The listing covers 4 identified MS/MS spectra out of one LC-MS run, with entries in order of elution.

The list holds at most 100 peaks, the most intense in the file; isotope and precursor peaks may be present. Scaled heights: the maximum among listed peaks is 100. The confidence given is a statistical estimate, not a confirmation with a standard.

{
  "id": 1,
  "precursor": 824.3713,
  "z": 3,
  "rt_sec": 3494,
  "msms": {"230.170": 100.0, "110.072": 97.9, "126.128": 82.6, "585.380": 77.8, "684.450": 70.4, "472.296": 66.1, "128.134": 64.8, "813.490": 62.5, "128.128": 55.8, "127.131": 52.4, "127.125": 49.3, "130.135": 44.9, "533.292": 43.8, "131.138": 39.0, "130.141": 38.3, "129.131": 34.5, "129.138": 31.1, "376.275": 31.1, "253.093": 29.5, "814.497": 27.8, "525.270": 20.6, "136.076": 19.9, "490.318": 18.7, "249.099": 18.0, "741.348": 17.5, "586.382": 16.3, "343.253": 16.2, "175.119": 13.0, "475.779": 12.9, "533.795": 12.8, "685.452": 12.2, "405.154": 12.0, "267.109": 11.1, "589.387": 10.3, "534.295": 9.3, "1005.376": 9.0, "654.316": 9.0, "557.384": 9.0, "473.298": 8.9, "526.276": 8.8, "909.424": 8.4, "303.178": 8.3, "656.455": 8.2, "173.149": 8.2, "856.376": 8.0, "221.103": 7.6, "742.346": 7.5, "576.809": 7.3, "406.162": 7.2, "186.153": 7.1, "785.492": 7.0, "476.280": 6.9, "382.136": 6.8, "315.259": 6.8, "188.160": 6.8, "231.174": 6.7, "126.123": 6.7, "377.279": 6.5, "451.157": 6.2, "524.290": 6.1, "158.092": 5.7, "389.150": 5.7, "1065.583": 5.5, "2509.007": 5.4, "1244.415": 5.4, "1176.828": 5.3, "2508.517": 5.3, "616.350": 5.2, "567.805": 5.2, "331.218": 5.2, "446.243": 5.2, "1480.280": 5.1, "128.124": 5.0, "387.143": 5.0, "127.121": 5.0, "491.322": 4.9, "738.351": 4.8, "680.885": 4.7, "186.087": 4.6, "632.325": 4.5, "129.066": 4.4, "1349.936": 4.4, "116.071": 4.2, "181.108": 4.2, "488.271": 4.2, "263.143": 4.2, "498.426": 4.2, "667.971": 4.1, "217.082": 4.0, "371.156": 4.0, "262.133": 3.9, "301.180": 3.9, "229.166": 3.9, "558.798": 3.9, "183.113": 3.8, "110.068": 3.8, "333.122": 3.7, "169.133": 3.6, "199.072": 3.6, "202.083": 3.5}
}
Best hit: [+229.1629]-LELVEHDSEGQC[+45.9877]DSEC[+45.9877]K[+229.1629]
Conf.: 0.90
Fragment assignments: 376.275 y1 | 525.270 y2 | 263.143 y2++ | 654.316 y3 | 741.348 y4 | 856.376 y5 | 1005.376 y6 | 343.253 b1 | 472.296 b2 | 585.380 b3 | 684.450 b4 | 813.490 b5 | 475.779 b6++ | 1065.583 b7 | 533.292 b7++ | 576.809 b8++ | 524.290 b7-H2O++ | 567.805 b8-H2O++ | 632.325 b9-H2O++ | 315.259 a1 | 557.384 a3 | 656.455 a4 | 785.492 a5 | 158.092 internal GQ-CO | 186.087 internal GQ | 199.072 internal SE-H2O | 217.082 internal SE | 249.099 internal EH-H2O | 253.093 internal HD | 267.109 internal EH | 382.136 internal EHD | 110.072 H immonium | 230.170 whole tag | 126.123 reporter ion | 126.128 reporter ion | 127.121 reporter ion | 127.125 reporter ion | 127.131 reporter ion | 128.124 reporter ion | 128.128 reporter ion | 128.134 reporter ion | 129.131 reporter ion | 129.138 reporter ion | 130.135 reporter ion | 130.141 reporter ion | 131.138 reporter ion | 231.174 whole tag iso1 | 377.279 y1 iso1 | 473.298 b2 iso1 | 476.280 b6++ iso1 | 526.276 y2 iso1 | 533.795 b7++ iso1 | 534.295 b7++ iso2 | 586.382 b3 iso1 | 685.452 b4 iso1 | 742.346 y4 iso1 | 814.497 b5 iso1

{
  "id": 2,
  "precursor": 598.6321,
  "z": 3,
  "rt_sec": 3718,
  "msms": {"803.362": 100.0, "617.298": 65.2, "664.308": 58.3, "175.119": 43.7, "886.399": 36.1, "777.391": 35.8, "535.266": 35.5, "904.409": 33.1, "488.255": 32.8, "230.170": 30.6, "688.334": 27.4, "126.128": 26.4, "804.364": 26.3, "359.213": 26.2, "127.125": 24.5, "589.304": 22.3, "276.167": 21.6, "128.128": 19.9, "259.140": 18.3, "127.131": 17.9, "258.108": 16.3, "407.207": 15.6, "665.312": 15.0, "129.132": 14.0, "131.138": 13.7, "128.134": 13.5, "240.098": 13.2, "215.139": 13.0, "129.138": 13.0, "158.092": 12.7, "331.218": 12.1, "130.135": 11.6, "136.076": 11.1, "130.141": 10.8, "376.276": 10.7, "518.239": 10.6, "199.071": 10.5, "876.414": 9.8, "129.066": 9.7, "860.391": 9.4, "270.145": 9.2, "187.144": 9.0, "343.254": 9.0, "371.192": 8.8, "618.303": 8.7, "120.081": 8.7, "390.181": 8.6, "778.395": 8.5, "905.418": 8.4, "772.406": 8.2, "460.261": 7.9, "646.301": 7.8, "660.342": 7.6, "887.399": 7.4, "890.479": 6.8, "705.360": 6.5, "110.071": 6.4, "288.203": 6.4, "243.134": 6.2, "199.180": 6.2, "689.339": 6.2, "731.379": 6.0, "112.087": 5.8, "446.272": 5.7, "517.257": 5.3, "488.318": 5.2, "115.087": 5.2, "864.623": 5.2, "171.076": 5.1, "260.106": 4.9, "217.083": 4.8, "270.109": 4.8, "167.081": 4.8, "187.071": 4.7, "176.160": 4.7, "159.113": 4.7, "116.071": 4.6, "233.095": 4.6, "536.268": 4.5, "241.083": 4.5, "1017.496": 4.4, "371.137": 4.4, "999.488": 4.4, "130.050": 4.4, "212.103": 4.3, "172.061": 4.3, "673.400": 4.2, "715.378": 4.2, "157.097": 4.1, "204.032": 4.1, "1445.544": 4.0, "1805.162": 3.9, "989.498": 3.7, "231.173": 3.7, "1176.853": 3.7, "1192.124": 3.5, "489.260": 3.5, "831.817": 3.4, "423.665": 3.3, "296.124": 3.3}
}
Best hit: (+229.16)-EEEADTLIEQMTR
Conf.: 0.99
Theoretical neutral mass: 1792.8716 Da | Backbone bonds with an ion: 12 of 12
Fragment assignments: 175.119 y1 | 276.167 y2 | 407.207 y3 | 535.266 y4 | 664.308 y5 | 777.391 y6 | 890.479 y7 | 359.213 b1 | 488.255 b2 | 617.298 b3 | 688.334 b4 | 803.362 b5 | 904.409 b6 | 1017.496 b7 | 158.092 y1-NH3 | 259.140 y2-NH3 | 390.181 y3-NH3 | 517.257 y4-H2O | 518.239 y4-NH3 | 646.301 y5-H2O | 886.399 b6-H2O | 999.488 b7-H2O | 331.218 a1 | 460.261 a2 | 660.342 a4 | 876.414 a6 | 989.498 a7 | 187.071 internal AD | 187.144 internal TL-CO | 199.071 internal DT-H2O | 215.139 internal TL | 217.083 internal DT | 233.095 internal MT | 240.098 internal EQ-H2O | 243.134 internal IE | 258.108 internal EQ | 260.106 internal QM | 371.192 internal IEQ | 112.087 R-NH3 immonium | 230.170 whole tag | 126.128 reporter ion | 127.125 reporter ion | 127.131 reporter ion | 128.128 reporter ion | 128.134 reporter ion | 129.132 reporter ion | 129.138 reporter ion | 130.135 reporter ion | 130.141 reporter ion | 131.138 reporter ion | 231.173 whole tag iso1 | 489.260 b2 iso1 | 536.268 y4 iso1 | 618.303 b3 iso1 | 665.312 y5 iso1 | 689.339 b4 iso1 | 778.395 y6 iso1 | 804.364 b5 iso1 | 887.399 b6-H2O iso1 | 905.418 b6 iso1

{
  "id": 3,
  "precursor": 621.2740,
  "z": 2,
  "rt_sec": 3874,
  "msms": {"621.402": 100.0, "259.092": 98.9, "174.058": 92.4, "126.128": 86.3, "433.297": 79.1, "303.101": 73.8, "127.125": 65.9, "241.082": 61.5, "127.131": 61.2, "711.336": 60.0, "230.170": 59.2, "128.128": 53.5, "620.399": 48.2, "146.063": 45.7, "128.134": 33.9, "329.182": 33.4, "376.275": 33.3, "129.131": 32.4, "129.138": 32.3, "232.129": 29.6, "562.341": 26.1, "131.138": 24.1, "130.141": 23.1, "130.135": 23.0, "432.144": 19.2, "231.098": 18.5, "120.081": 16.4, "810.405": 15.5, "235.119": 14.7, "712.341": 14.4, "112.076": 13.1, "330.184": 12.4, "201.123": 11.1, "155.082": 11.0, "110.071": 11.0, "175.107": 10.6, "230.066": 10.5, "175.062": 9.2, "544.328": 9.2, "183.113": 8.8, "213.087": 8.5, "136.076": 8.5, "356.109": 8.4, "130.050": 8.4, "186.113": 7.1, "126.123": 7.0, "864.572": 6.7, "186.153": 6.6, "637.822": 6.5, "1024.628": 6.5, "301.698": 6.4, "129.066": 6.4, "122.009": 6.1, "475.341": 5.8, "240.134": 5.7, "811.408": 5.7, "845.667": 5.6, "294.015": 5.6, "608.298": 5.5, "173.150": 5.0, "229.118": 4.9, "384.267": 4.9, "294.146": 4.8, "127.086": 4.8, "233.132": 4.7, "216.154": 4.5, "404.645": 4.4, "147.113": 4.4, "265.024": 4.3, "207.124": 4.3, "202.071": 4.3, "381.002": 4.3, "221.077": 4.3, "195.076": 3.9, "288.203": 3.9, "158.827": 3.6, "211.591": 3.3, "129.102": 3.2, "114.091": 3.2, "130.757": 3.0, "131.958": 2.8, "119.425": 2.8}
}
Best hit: [+42.0106]-MEEVC[+45.9877]EGK[+229.1629]
Conf.: 0.90
Fragment assignments: 376.275 y1 | 433.297 y2 | 562.341 y3 | 711.336 y4 | 810.405 y5 | 174.058 b1 | 303.101 b2 | 432.144 b3 | 544.328 y3-H2O | 146.063 a1 | 201.123 internal EV-CO | 229.118 internal EV | 231.098 internal EE-CO | 241.082 internal EE-H2O | 259.092 internal EE | 230.170 whole tag | 126.123 reporter ion | 126.128 reporter ion | 127.125 reporter ion | 127.131 reporter ion | 128.128 reporter ion | 128.134 reporter ion | 129.131 reporter ion | 129.138 reporter ion | 130.135 reporter ion | 130.141 reporter ion | 131.138 reporter ion | 175.062 b1 iso1 | 712.341 y4 iso1 | 811.408 y5 iso1

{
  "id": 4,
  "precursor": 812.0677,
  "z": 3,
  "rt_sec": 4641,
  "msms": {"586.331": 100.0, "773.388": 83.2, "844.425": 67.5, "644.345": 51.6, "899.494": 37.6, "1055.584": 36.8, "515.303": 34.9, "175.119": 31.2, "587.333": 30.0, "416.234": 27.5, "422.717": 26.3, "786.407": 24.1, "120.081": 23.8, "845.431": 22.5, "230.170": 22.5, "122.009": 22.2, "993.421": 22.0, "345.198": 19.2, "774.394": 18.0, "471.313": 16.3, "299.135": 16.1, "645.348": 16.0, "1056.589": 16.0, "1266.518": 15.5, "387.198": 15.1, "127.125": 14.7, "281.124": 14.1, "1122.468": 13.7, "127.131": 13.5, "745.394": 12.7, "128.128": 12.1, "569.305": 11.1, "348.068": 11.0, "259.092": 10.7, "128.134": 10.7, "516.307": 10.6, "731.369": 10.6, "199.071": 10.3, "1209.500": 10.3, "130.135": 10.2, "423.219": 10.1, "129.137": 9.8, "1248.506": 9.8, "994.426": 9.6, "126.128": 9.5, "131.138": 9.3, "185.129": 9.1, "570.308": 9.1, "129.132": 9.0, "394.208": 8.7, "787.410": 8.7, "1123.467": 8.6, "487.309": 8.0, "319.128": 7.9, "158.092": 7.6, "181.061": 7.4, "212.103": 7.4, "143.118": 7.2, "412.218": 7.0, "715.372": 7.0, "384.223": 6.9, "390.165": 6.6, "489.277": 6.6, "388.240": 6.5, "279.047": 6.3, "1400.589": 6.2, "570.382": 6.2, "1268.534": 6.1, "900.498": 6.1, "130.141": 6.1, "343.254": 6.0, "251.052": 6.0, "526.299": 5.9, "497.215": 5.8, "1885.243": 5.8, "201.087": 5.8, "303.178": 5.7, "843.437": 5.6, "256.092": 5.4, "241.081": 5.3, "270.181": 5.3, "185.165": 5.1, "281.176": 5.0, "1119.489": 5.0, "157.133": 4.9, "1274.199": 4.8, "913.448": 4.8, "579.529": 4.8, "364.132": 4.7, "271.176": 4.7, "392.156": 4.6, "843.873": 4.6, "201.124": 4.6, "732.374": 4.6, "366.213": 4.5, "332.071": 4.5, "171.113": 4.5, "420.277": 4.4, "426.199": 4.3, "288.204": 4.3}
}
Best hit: [+229.1629]-DAVEEAC[+45.9877]ESGIGVIAEPGGSIR
Conf.: 0.90
Fragment assignments: 175.119 y1 | 288.204 y2 | 489.277 y5 | 586.331 y6 | 715.372 y7 | 786.407 y8 | 899.494 y9 | 1055.584 y11 | 345.198 b1 | 416.234 b2 | 515.303 b3 | 644.345 b4 | 773.388 b5 | 844.425 b6 | 993.421 b7 | 1122.468 b8 | 1209.500 b9 | 1266.518 b10 | 158.092 y1-NH3 | 271.176 y2-NH3 | 569.305 y6-NH3 | 1248.506 b10-H2O | 388.240 a2 | 487.309 a3 | 745.394 a5 | 143.118 internal AV-CO | 157.133 internal IA-CO | 171.113 internal AV | 185.129 internal IA | 201.087 internal EA | 201.124 internal SI | 212.103 internal PGG | 241.081 internal EE-H2O | 251.052 internal C[+45.9877]E-CO | 259.092 internal EE | 270.181 internal IGV | 279.047 internal C[+45.9877]E | 299.135 internal PGGS | 412.218 internal PGGSI | 230.170 whole tag | 126.128 reporter ion | 127.125 reporter ion | 127.131 reporter ion | 128.128 reporter ion | 128.134 reporter ion | 129.132 reporter ion | 129.137 reporter ion | 130.135 reporter ion | 130.141 reporter ion | 131.138 reporter ion | 516.307 b3 iso1 | 587.333 y6 iso1 | 645.348 b4 iso1 | 774.394 b5 iso1 | 787.410 y8 iso1 | 845.431 b6 iso1 | 900.498 y9 iso1 | 994.426 b7 iso1 | 1056.589 y11 iso1 | 1123.467 b8 iso1

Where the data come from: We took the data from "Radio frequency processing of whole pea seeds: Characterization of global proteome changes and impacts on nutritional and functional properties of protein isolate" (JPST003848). The sample material stems from Lathyrus oleraceus subsp. oleraceus. Proteins were proteolysed with trypsin. For these measurements the instrument was Q Exactive and fragmentation was done by HCD.